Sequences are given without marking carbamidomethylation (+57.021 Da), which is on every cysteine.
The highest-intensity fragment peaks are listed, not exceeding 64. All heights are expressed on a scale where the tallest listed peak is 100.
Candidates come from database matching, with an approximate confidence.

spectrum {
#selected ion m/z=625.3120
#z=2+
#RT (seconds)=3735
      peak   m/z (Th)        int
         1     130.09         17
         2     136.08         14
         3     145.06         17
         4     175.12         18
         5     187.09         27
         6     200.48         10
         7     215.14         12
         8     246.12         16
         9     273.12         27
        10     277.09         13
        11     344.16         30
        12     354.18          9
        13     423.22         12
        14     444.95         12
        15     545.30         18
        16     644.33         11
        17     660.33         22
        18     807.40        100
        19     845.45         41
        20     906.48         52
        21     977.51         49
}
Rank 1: SGQAVFDQIER 99%
PTMs: none; Formula: C53H84N16O19; Precursor mass error: -0.3 ppm; Cleavages seen: 7 of 10; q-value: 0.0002; Taxon: Ramazzottius varieornatus; Precursor neutral mass: 1248.609 Da; Order not fixed by the main ion series: S1-G2, Q8-E10
Annotated peaks: b2 (145.06), y1 (175.12), b3 (273.12), b4 (344.16), y4 (545.30), y5 (660.33), y6 (807.40), y7 (906.48), y8 (977.51)

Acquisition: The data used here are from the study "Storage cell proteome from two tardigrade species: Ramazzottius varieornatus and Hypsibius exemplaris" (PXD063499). The study covers Ramazzottius varieornatus and Hypsibius exemplaris. Proteolysis was carried out with trypsin. Fragmentation was carried out by HCD, with Orbitrap Exploris 480 as the instrument.